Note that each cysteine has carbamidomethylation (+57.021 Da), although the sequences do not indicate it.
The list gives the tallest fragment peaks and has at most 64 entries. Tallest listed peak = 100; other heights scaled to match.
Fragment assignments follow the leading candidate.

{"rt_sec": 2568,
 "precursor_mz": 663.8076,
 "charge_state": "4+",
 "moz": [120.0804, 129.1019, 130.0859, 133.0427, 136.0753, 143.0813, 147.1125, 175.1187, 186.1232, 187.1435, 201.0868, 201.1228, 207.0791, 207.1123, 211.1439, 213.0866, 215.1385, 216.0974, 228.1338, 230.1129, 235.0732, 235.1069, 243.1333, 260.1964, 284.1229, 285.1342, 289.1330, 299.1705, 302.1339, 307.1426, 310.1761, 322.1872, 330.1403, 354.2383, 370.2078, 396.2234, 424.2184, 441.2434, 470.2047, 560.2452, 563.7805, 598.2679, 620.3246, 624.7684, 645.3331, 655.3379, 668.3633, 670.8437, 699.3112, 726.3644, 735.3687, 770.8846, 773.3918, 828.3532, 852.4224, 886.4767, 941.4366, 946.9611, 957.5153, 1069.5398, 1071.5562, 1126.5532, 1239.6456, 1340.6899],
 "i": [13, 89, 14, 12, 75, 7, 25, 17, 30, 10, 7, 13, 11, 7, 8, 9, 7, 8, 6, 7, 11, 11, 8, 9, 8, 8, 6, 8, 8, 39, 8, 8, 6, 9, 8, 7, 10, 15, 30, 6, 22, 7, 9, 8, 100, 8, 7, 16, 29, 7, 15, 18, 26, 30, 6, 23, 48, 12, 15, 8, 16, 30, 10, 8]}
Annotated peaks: 120.08 Imm-F, 129.10 y1-H2O, 130.09 y1-NH3, 133.04 Imm-C(cam), 136.08 Imm-Y, 147.11 y1, 186.12 GK internal, 187.14 TL-CO internal, 201.09 AE internal, 207.08 a2, 207.11 YA-CO internal, 215.14 TL internal, 216.10 SQ internal, 230.11 TQ internal, 235.07 b2, 235.11 YA internal, 243.13 LE internal, 284.12 AET-H2O internal, 285.13 FH internal, 289.13 y2-H2O, 302.13 AET internal, 307.14 y2, 330.14 SQN internal, 470.20 y3, 560.25 b5-CH4SO, 563.78 y9²⁺, 598.27 y4, 620.32 y10²⁺, 670.84 y11²⁺, 699.31 y5, 726.36 y12-H2O²⁺, 735.37 y12²⁺, 770.88 y13²⁺, 828.35 y6, 852.42 y14²⁺, 941.44 y7, 1069.54 y8, 1126.55 y9, 1239.65 y10, 1340.69 y11
Best hit: M(+15.99)SQNFHTSYAETLGKLETQYCK (99%)
Mods: oxidation on M1
Mass error: +0.6 ppm
Bonds covered: 15 of 21
Taxon: Homo sapiens
Order not fixed by the main ion series: M1-S2, Q3-S8
Looks chimeric with: AALNALQPPEFR, charge 2, m/z 663.86; its peaks: 143.08 b2, 175.12 y1, 322.19 y2, 370.21 b4, 441.24 b5, 645.33 y5, 773.39 y6, 886.48 y7, 957.52 y8, 1071.56 y9

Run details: Organism(s): Homo sapiens. Sample conditions: clinical group: histologically normal; time: fetal; material: heart; extract: basic reversed-phase peptide fractionation; method: basic reversed-phase fractionation, LTQ Orbitrap Elite; fraction: 12. Digestion protease: trypsin. Peptides were fragmented with HCD.